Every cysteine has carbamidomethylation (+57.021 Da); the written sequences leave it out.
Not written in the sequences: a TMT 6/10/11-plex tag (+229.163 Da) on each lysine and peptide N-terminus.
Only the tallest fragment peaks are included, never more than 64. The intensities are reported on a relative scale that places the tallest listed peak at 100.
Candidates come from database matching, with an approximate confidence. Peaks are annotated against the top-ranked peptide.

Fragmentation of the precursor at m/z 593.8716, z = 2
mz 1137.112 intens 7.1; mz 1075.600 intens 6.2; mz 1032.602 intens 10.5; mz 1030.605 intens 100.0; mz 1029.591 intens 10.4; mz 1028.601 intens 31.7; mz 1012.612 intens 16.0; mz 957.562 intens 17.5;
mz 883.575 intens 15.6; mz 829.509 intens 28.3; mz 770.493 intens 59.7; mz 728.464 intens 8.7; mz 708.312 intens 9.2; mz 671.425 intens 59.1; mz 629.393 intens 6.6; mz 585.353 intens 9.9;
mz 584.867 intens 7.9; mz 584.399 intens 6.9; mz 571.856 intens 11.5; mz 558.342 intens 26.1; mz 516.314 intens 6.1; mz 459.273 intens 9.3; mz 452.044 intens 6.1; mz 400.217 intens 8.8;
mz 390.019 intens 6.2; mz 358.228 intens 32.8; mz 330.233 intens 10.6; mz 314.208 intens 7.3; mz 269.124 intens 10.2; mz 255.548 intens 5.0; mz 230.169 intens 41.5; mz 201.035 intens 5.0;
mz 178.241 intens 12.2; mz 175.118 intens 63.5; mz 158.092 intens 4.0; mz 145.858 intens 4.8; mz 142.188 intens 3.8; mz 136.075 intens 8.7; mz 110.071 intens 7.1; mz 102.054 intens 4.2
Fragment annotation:
175.118	y1 +R
516.314	y4 +VLE
629.393	y5 +L
728.464	y6 +V
829.509	y7 +T
358.228	b1 +Q
459.273	b2 +T
558.342	b3 +V
671.425	b4 +L
770.493	b5 +V
883.575	b6 +L
1012.612	b7 +E
158.092	y1-NH3
400.217	y3-NH3
330.233	a1
584.867	p-H2O++
585.353	p-NH3++
314.208	internal TVL
102.054	E immonium
230.169	intact tag
Candidate: QTVLVLER
Conf.: very high
Other contenders: none
Mods: only the fixed ones
Backbone bonds with an ion: 7 of 7
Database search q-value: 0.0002
Order not shown by the fragments: none

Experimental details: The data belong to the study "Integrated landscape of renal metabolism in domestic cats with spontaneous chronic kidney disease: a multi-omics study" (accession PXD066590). The sample material stems from Felis catus. Experimental condition: material: kidney medulla. Enzyme used for proteolysis: trypsin. Instrument: Orbitrap Fusion Lumos.